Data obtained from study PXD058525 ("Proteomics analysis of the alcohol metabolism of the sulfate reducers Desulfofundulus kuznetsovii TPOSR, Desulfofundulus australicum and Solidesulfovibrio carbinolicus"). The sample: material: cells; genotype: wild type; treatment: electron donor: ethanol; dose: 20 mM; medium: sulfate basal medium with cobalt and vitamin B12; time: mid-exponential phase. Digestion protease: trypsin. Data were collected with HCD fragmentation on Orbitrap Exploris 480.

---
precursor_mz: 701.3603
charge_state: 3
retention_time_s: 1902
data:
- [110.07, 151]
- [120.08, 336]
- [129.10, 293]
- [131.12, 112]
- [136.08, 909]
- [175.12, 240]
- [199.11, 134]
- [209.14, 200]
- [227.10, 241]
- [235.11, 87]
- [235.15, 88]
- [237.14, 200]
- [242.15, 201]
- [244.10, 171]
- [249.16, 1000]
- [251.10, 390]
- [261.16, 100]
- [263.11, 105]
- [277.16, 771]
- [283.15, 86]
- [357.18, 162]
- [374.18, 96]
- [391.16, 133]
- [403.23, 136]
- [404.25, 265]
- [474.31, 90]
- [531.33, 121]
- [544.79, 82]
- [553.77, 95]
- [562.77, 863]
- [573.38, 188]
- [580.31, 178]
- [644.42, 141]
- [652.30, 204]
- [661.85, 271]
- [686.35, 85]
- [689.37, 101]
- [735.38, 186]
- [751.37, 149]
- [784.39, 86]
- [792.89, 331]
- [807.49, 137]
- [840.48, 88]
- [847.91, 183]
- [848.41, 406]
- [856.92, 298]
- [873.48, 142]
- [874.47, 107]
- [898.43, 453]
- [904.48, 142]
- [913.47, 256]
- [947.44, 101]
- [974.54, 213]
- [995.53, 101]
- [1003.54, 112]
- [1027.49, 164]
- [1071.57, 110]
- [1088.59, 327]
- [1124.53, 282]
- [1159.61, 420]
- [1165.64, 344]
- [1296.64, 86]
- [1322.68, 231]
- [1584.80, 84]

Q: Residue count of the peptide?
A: Residues: 17.

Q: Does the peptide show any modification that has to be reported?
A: Modifications to report: none.

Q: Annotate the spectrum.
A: imm(F) at 120.08 | imm(Y) at 136.08 | y1 at 175.12 | int(IQ) at 242.15 | int(QD) at 244.10 | a2 at 249.16 | int(DF) at 263.11 | b2 at 277.16 | int(IQD) at 357.18 | int(QDF) at 391.16 | y3 at 403.23 | y4 at 531.33 | y9(2+) at 544.79 | y10(2+) at 580.31 | y5 at 644.42 | y11(2+) at 661.85 | y12(2+) at 735.38 | y13-17(2+) at 784.39 | y13(2+) at 792.89 | y14-18(2+) at 847.91 | y14-17(2+) at 848.41 | y14(2+) at 856.92 | y7 at 873.48 | y15(2+) at 913.47 | y8 at 974.54 | y9 at 1088.59 | y10 at 1159.61 | y11 at 1322.68

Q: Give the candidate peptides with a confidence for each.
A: IYIQDFYANTNDLKLDR (prob. 99%)

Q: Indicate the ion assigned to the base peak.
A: The peak at m/z 249.16 belongs to a2, i.e. the first 2 residues (IY), charge 1+, minus CO.

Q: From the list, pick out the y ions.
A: y1, y3, y4, y5, y7, y8, y9, y10, y11, y12, y13, y14 and y15.

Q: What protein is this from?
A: Outer membrane lipoprotein carrier protein LolA (C3Y92_11545, A0A4P6HP17, Solidesulfovibrio carbinolicus), residues 175 to 191.

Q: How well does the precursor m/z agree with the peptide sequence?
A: The error is +5.3 ppm, given a calculated m/z of 701.3566.